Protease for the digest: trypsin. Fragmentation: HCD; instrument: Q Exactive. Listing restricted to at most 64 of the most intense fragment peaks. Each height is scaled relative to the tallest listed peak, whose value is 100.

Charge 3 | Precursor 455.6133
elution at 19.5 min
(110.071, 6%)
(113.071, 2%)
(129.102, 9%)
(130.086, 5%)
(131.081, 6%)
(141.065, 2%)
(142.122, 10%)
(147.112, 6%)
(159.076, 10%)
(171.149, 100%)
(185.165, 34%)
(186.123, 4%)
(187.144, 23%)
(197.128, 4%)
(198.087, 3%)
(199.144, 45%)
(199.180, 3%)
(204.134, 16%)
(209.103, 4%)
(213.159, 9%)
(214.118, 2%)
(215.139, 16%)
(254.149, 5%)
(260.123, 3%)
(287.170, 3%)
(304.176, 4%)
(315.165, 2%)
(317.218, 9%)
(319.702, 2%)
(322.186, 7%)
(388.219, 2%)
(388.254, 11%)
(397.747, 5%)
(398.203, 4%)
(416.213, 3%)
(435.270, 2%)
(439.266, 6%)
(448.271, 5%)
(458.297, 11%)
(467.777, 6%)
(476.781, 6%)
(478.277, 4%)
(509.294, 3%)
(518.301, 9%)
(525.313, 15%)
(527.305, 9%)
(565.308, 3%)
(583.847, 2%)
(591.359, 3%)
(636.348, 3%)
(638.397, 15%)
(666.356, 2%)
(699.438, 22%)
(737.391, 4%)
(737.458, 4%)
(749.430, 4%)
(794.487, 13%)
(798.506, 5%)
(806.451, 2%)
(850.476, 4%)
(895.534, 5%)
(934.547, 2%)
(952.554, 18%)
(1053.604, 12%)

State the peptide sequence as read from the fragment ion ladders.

The precursor is at m/z 455.6133, its charge is 3+, and its neutral mass is 1363.818 Da.

In the y series, reading runs from the C-terminus and begins at water plus a proton (19.018):
y1 147.112: +128.094 = K
y2 204.134: +57.022 = G
y3 317.218: +113.084 = L/I
y4 388.254: +71.036 = A
y5 525.313: +137.059 = H
y6 638.397: +113.084 = L/I
y? 794.487: +156.090 = a gap consistent with R, or G + V
y? 895.534: +101.047 = T
y? 952.554: +57.020 = G
y? 1053.604: +101.050 = T
How far from the last y ion to MH+? 311.22 = an unassigned stretch

These singly charged ions give only part of the sequence: [gap 311.22]TGT[gap 156.090]LHALGK. L = Leu or Ile.

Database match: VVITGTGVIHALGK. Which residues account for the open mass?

- VVI: calculated 311.221, observed 311.22
- GV: calculated 156.090, observed 156.090
Whole peptide: calculated 1363.819 Da, measured 1363.818.

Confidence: confident
Peak labels: immonium H 110.071; y(1)-H2O 129.102; y(1)-NH3 130.086; int TG-CO 131.081; int TG-H2O 141.065; y(1) 147.112; int TG 159.076; a(2) 171.149; int VI-CO 185.165; y(2)-H2O 186.123; int IT-CO 187.144; int IT-H2O 197.128; b(2) 199.144; y(2) 204.134; int HA 209.103; int VI 213.159; int IT 215.139; int TGT 260.123; int GTGV 315.165; y(3) 317.218; y(6)^2 319.702; int IHA 322.186; y(4) 388.254; y(8)^2 397.747; int IHAL 435.270; y(9)-H2O^2 439.266; y(9)^2 448.271; y(10)-H2O^2 467.777; y(10)^2 476.781; y(11)-H2O^2 518.301; y(5) 525.313; y(11)^2 527.305; y(12)^2 583.847; y(6) 638.397; y(8) 794.487; y(9) 895.534; y(10)-H2O 934.547; y(10) 952.554; y(11) 1053.604